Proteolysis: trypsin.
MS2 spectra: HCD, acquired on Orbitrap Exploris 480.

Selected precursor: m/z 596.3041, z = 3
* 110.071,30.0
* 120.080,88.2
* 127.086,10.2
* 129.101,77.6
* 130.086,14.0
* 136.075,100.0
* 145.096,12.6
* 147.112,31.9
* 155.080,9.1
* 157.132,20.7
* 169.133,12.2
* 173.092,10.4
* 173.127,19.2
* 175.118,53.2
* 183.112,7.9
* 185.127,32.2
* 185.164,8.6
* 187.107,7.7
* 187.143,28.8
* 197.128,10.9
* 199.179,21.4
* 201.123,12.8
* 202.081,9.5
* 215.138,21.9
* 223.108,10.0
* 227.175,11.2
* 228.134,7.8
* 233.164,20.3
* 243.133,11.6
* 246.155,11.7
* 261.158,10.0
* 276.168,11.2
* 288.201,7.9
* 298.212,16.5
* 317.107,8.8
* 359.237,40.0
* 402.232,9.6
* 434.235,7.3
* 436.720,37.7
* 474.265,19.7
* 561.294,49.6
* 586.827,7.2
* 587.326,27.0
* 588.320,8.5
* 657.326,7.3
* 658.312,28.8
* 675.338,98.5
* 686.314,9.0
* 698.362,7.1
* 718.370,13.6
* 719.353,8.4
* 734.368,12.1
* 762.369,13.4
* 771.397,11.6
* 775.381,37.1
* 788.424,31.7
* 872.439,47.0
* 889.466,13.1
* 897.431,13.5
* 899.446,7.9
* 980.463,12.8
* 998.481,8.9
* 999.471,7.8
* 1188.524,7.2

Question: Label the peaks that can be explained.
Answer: 175.118 is y1, 288.201 is y2, 359.237 is y3, 587.326 is y5, 718.370 is y6, 775.381 is y7, 872.439 is y8, 436.720 is y8++, 1188.524 is y12, 185.127 is b2, 298.212 is b3, 157.132 is a2, 202.081 is int. SGG, 317.107 is int. SGGD

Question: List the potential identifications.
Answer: IAILTSGGDSPGMNNAIR
Reliability: secure, 99%
Competing matches: nothing close
Apparently also in the isolation window: FKLEESYTLNSDLAR [z=3] - 246.155 is y2, 276.168 is b2, 474.265 is y4, 561.294 is y5, 675.338 is y6, 734.368 is b6, 788.424 is y7, 889.466 is y8, 897.431 is b7, 998.481 is b8